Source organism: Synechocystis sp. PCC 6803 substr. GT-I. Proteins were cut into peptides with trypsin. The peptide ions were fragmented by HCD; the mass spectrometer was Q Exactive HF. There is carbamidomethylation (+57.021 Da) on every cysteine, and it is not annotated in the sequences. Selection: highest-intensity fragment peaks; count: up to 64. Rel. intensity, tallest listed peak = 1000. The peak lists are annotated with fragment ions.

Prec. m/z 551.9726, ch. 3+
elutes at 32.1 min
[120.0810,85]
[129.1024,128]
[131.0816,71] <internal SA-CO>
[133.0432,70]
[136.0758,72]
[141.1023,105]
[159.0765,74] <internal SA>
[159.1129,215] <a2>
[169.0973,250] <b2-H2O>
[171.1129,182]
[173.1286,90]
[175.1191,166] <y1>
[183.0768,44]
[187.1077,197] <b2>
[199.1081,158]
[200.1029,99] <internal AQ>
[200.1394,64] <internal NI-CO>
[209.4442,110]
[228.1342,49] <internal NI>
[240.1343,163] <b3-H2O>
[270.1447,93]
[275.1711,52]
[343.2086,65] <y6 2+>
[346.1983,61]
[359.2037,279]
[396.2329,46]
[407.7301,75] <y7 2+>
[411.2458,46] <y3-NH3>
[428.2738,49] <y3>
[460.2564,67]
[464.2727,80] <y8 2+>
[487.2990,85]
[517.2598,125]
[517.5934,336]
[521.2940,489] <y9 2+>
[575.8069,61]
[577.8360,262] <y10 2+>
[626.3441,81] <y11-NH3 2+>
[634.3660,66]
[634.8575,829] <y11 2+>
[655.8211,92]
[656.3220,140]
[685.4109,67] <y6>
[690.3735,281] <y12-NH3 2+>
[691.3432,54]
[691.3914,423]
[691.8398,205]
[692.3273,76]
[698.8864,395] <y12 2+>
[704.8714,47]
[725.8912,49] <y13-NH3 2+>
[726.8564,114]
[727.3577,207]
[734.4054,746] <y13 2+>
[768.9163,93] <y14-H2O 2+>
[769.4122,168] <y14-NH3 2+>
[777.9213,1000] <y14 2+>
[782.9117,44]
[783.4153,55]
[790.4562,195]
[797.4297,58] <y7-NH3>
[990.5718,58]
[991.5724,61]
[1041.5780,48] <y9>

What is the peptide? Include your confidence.
VSAQNINIEASVPRR
Conf.: near certain
Other possibilities: none close
Probable co-eluting peptide: TPAACCSLVGFKPSR [z=3] - b2 199.1081, b3 270.1447, y3 359.2037, y4 487.2990, y5 634.3660, y6 691.3914, y7 790.4562, y9 990.5718